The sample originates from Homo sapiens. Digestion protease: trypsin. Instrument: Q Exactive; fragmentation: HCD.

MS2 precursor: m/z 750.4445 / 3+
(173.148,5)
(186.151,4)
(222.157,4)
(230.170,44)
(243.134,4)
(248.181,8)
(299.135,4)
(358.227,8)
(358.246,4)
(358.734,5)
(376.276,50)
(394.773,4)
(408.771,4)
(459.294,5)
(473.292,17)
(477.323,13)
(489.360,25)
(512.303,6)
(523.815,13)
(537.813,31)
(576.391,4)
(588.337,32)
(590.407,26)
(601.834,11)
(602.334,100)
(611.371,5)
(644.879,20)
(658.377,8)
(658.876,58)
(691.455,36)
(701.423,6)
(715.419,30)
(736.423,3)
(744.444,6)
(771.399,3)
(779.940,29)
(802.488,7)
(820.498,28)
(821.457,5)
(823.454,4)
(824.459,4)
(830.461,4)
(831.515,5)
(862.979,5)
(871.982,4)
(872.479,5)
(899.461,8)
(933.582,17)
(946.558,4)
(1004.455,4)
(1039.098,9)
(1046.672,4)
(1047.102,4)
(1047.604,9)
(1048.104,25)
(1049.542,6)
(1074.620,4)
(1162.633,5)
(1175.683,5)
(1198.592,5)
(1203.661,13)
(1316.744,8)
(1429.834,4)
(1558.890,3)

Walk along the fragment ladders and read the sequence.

Precursor at m/z 750.4445 and 3+, hence neutral mass 2248.312 Da.

Reading the y ions from the C-terminus, with water plus a proton (19.018) as the start:
y1 376.276: +357.258 = K(+229.16)
y2 489.360: +113.084 = L/I
y3 590.407: +101.047 = T
y4 691.455: +101.048 = T
y5 820.498: +129.043 = E
y6 933.582: +113.084 = L/I
y7 1046.672: +113.090 = L/I
Last y ion to whole peptide (MH+): 1202.65 = an unread stretch

The b-ion series, read from the N-terminus, with a start of 1.007 (one proton):
b1 358.227: +357.220 = Q with the terminal +229.16
b? 1074.620: +716.393 = an unread stretch
b? 1203.661: +129.041 = E
b? 1316.744: +113.083 = L/I
b? 1429.834: +113.090 = L/I

So far the sequence reads [+229.1629]-Q[gap 716.393]ELLETTLK[+229.1629], with masses in place of the unread parts. Leu and Ile weigh the same, so both are written L.

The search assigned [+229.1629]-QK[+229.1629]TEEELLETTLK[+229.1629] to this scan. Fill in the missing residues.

716.393: K[+229.1629]TEE, 716.391 by calculation
The whole peptide comes to 2248.313 Da, against 2248.312 measured.

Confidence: 99%
Peak assignments:
| m/z | ion |
|---|---|
| 376.276 | y1 |
| 489.360 | y2 |
| 590.407 | y3 |
| 691.455 | y4 |
| 820.498 | y5 |
| 933.582 | y6 |
| 1046.672 | y7 |
| 946.558 | y12^2+ |
| 358.227 | b1 |
| 358.246 | b2^2+ |
| 408.771 | b3^2+ |
| 473.292 | b4^2+ |
| 1074.620 | b5 |
| 537.813 | b5^2+ |
| 1203.661 | b6 |
| 602.334 | b6^2+ |
| 1316.744 | b7 |
| 658.876 | b7^2+ |
| 1429.834 | b8 |
| 715.419 | b8^2+ |
| 779.940 | b9^2+ |
| 830.461 | b10^2+ |
| 802.488 | y5-18 |
| 821.457 | b10-18^2+ |
| 871.982 | b11-18^2+ |
| 872.479 | b11-17^2+ |
| 744.444 | precursor-18^3+ |
| 243.134 | internal EL |
| 230.170 | tag ion |